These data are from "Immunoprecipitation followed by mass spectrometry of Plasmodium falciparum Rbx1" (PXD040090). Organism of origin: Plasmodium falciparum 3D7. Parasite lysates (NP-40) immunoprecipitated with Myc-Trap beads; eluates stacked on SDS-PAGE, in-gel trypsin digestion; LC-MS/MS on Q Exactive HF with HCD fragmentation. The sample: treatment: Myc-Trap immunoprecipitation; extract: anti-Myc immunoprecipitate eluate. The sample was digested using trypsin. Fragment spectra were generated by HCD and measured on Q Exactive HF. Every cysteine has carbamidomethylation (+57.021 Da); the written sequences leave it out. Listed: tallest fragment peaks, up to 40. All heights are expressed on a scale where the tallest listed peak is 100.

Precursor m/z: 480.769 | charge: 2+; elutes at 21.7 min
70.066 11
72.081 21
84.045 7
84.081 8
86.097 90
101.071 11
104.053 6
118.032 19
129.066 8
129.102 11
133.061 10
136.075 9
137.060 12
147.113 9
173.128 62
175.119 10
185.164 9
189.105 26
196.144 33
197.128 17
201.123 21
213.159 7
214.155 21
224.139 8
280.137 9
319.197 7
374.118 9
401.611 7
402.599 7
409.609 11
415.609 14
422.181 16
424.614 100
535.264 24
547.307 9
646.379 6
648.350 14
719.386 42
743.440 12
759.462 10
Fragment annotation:
- 84.045: imm Q-17
- 86.097: imm L/I
- 101.071: a1
- 175.119: y1
- 214.155: a2
- 224.139: b2-18
- 422.181: y3
- 535.264: y4
- 648.350: y5
- 719.386: y6
Plausible peptides: {"QIALICSR": 0.99}
Monoisotopic mass: 959.5222 Da
Bonds covered: 5 of 7
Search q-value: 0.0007
Protein: 26S proteasome regulatory subunit RPN1, putative (PF3D7_0205900, O96153)
Measured neutral mass: 959.523 Da